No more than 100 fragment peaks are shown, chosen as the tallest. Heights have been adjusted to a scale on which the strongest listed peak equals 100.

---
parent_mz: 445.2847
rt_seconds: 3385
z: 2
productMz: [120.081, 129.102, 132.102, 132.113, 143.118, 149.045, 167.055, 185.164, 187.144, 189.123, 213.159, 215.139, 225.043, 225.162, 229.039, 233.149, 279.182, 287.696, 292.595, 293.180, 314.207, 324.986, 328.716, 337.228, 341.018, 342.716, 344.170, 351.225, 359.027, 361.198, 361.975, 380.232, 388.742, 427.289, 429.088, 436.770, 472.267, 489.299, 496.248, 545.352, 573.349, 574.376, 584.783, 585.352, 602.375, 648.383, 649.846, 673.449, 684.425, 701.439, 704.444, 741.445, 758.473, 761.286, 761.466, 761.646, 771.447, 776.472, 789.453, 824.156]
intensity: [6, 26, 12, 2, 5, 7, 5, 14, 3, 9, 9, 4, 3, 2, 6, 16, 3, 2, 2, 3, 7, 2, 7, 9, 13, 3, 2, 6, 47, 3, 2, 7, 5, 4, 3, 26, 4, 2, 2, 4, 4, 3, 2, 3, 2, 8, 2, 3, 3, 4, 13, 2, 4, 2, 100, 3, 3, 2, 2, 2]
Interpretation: KGFRLVGL (99%)
Molecular formula: C42H72N12O9
Error: +0.4 ppm
Intensity explained: 50%
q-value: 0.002
Stretches of unproven order: F3-R4
Identified fragments:
120.08  imm F
132.10  y1
185.16  internal-LV-CO
189.12  y2
213.16  internal-LV
293.18  b5-NH3++
342.72  b6-NH3++
351.23  b6++
361.20  internal-GFR
436.77  precursor-NH3++
472.27  b4-NH3
489.30  b4
585.35  b5-NH3
602.38  b5
673.45  a6
684.43  b6-NH3
701.44  b6
704.44  y6
741.45  b7-NH3
758.47  b7
761.47  y7

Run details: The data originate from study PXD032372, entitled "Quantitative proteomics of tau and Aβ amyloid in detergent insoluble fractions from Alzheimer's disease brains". Origin (species): Homo sapiens. The peptides come from proteins digested with Lys-N. Spectra from Orbitrap Eclipse, fragmentation method HCD.